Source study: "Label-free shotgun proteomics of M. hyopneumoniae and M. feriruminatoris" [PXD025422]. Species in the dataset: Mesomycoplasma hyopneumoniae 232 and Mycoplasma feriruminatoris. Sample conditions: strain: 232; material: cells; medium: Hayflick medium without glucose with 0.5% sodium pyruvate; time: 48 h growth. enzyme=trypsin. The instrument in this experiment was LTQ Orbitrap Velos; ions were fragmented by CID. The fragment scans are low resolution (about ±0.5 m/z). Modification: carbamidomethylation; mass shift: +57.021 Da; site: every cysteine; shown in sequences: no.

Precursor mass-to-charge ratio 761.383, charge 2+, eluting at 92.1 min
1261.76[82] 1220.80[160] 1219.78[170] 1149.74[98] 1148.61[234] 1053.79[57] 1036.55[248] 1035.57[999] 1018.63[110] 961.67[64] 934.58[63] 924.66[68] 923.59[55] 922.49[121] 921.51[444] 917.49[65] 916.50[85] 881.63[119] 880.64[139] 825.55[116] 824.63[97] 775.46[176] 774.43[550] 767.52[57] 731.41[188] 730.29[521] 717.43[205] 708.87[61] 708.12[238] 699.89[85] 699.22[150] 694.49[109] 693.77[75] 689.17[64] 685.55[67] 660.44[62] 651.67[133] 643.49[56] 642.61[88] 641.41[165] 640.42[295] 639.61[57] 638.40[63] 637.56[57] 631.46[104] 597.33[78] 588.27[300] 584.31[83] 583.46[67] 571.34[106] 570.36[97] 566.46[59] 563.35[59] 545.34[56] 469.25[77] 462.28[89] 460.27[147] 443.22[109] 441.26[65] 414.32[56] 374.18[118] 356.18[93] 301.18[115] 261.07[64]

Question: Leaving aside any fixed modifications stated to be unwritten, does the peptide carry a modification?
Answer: No reportable modification.

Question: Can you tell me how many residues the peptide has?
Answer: 12 amino acid residues.

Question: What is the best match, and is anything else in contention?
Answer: EMLINFWQQNAK (near certain, 99%)

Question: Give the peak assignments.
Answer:
261.07	b2
356.18	b3-H2O
374.18	b3
443.22	y4-NH3
460.27	y4
469.25	b4-H2O
570.36	y5-H2O
571.34	y5-NH3
583.46	b5-H2O
584.31	b5-NH3
588.27	y5
631.46	y10++
730.29	b6-H2O
774.43	y6
775.46	y6 isotope
916.50	b7-H2O
921.51	y7
922.49	y7 isotope
934.58	b7
1035.57	y8
1036.55	y8 isotope
1148.61	y9
1149.74	y9 isotope
1261.76	y10

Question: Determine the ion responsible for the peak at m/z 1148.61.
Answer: mz=1148.61; ion=y9; description=the last 9 residues (INFWQQNAK), charge 1+

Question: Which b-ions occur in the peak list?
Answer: b2, b3 and b7.

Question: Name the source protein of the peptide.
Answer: Uncharacterized protein (mhp539, Q600B7, Mesomycoplasma hyopneumoniae), residues 470 to 481.

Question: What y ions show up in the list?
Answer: y4, y5, y6, y7, y8, y9 and y10.